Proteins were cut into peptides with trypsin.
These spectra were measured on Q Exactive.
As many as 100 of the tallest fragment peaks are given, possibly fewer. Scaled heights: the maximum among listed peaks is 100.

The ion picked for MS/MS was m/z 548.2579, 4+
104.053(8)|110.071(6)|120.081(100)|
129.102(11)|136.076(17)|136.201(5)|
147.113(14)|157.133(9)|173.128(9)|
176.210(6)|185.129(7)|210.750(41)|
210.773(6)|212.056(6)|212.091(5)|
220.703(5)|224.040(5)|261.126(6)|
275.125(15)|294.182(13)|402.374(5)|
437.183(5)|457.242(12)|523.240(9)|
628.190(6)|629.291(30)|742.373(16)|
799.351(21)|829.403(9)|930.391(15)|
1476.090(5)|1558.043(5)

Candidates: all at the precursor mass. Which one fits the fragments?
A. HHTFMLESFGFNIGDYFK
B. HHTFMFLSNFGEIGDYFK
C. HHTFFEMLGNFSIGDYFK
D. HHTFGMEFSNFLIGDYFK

C = HHTFFEMLGNFSIGDYFK.

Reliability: 99%
Annotated peaks:
104.053,imm(M)
110.071,imm(H)
120.081,imm(F)
129.102,y1-H2O
136.076,imm(Y)
147.113,y1
275.125,b2
294.182,y2
457.242,y3
523.240,b4
629.291,y5
742.373,y6
799.351,b6
829.403,y7
930.391,b7